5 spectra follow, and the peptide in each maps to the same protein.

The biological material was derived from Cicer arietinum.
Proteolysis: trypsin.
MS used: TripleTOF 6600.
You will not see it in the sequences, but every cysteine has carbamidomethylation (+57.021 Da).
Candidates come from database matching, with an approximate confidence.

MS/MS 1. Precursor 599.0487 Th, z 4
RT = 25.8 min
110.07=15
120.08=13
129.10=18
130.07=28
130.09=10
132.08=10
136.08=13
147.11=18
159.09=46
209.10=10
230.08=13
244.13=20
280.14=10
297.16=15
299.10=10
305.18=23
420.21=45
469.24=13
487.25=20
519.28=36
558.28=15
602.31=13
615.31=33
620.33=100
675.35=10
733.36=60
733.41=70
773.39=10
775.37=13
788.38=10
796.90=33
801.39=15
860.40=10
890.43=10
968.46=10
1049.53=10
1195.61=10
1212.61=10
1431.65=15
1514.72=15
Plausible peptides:
* DKATAAGWTAAHYSTQLTVDGTK (confidence 99%)
Peak identities: y1 147.11, y3 305.18, y4 420.21, y5 519.28, y6 620.33, y7 733.41, y10 1049.53, y11 1212.61, y12++ 675.35, y15++ 796.90, b2 244.13, b5 487.25, b6 558.28, b7 615.31, b8 801.39, b14 1431.65, y6-H2O 602.31, y11-NH3 1195.61, y15-NH3++ 788.38, b3-H2O 297.16, b5-H2O 469.24, b15-H2O 1514.72, a8 773.39, internal AH 209.10, internal AAH 280.14, H immonium 110.07, Y immonium 136.08, W immonium 159.09

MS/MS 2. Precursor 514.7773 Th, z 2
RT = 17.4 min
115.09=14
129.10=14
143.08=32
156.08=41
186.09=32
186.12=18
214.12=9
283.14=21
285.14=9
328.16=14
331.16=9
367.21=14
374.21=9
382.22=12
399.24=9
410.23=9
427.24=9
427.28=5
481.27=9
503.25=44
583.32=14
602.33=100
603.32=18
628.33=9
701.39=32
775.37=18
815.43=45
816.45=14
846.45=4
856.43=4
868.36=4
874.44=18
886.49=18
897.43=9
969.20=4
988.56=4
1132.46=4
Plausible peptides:
* AAANVVEGAAR (confidence 99%)
Peak identities: y4 374.21, y5 503.25, y6 602.33, y7 701.39, y8 815.43, y9 886.49, b2 143.08, b4 328.16, b5 427.24, a2 115.09, a3 186.12

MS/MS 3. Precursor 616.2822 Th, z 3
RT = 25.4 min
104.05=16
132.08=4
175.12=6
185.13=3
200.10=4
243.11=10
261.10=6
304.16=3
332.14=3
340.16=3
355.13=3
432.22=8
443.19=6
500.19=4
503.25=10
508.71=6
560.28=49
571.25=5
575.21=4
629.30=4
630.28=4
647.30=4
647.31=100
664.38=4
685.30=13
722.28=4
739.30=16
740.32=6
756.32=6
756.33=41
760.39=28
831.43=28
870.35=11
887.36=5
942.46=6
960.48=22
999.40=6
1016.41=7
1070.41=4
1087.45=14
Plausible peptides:
* NQAQENAMEAISGAQER (confidence 99%)
Peak identities: y1 175.12, y2 304.16, y3 432.22, y4 503.25, y5 560.28, y6 647.31, y7 760.39, y8 831.43, y9 960.48, b2 243.11, b5 571.25, b6 685.30, b7 756.33, b8 887.36, b9 1016.41, b10 1087.45, y6-H2O 629.30, y6-NH3 630.28, y9-H2O 942.46, b7-NH3 739.30, b8-NH3 870.35, b9-NH3 999.40, b10-NH3 1070.41, internal QA 200.10, M immonium 104.05

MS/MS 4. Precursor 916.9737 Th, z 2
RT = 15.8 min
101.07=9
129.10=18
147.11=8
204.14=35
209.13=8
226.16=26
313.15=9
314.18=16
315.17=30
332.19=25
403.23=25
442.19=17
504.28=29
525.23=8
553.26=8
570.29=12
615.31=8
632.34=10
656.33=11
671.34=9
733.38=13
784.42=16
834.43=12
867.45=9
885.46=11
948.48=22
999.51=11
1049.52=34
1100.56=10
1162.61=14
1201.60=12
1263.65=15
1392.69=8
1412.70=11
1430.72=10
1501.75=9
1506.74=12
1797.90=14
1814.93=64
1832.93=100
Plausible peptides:
* KPTNETLTNTTQTAQGK (confidence 99%)
Peak identities: y1 147.11, y2 204.14, y3 332.19, y4 403.23, y5 504.28, y6 632.34, y7 733.38, y8 834.43, y9 948.48, y10 1049.52, y11 1162.61, y12 1263.65, y13 1392.69, y14 1506.74, b2 226.16, b5 570.29, b6 671.34, b7 784.42, b8 885.46, b9 999.51, b10 1100.56, b11 1201.60, b13 1430.72, b14 1501.75, y1-H2O 129.10, y3-H2O 314.18, y3-NH3 315.17, y6-NH3 615.31, b2-NH3 209.13, b5-NH3 553.26, b8-H2O 867.45, b12-H2O++ 656.33, b13-H2O 1412.70, precursor 1832.93, internal PTN 313.15, internal PTNE 442.19, Q immonium 101.07

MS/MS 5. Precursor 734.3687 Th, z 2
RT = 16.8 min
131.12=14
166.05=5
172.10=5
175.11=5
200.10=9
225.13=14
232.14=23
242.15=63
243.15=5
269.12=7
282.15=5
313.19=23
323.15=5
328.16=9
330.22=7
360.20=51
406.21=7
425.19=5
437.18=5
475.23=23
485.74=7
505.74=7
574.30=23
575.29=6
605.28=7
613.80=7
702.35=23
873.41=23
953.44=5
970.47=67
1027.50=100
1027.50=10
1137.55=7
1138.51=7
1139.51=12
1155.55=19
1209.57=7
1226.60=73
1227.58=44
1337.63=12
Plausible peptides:
* IQAQGPGNQVDQGR (confidence 99%)
Peak identities: y2 232.14, y3 360.20, y4 475.23, y5 574.30, y6 702.35, y8 873.41, y9 970.47, y9++ 485.74, y10 1027.50, y11 1155.55, y12 1226.60, y12++ 613.80, b2 242.15, b3 313.19, y9-NH3 953.44, y10-NH3++ 505.74, y11-H2O 1137.55, y12-NH3 1209.57, y12-NH3++ 605.28, y13-NH3 1337.63, b2-NH3 225.13, internal QA 200.10, internal PGN 269.12, internal QAQ 328.16

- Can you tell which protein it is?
  Seed biotin-containing protein SBP65 (LOC101504303, A0A1S2XET4).

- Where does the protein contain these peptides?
  NQAQENAMEAISGAQER (222-238), KPTNETLTNTTQTAQGK (244-260), DKATAAGWTAAHYSTQLTVDGTK (360-382), AAANVVEGAAR (383-393), IQAQGPGNQVDQGR (475-488).

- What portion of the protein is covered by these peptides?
  Coverage = 82/667 residues = 12%.